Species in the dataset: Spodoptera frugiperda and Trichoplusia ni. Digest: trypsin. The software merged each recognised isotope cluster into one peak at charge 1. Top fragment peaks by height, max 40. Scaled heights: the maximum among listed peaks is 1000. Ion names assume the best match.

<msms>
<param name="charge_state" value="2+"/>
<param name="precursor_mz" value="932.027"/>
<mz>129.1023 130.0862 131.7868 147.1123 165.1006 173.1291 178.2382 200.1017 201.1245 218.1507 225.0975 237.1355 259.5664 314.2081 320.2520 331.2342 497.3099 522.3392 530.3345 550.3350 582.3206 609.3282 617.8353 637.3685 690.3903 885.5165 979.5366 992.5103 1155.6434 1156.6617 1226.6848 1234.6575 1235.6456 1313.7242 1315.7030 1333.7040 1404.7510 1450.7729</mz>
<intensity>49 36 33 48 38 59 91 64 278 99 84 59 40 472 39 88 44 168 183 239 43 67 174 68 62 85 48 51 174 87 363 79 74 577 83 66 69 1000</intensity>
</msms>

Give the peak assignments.
ion	m/z
y16	1450.7729
y15	1313.7242
b3	314.2081
y14	1226.6848
b2	201.1245
b5	550.3350
y5	530.3345
y13	1155.6434
b14 2+	617.8353
a5	522.3392
y2	218.1507
y3	331.2342
y9	885.5165
internal-HS	225.0975
b15-H2O	1315.7030
b14	1234.6575
b16	1404.7510
b6	637.3685
b14-NH3 2+	609.3282
b15	1333.7040
internal-QA	200.1017
b7-H2O	690.3903
internal-VH	237.1355
a2	173.1291
y1-H2O	129.1023
y1	147.1123
b13 2+	582.3206
y1-NH3	130.0862

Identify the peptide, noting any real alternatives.
* SLLVHSAGGGVGQAVAQLAK (prob. 99%)

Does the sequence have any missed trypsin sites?
There are none.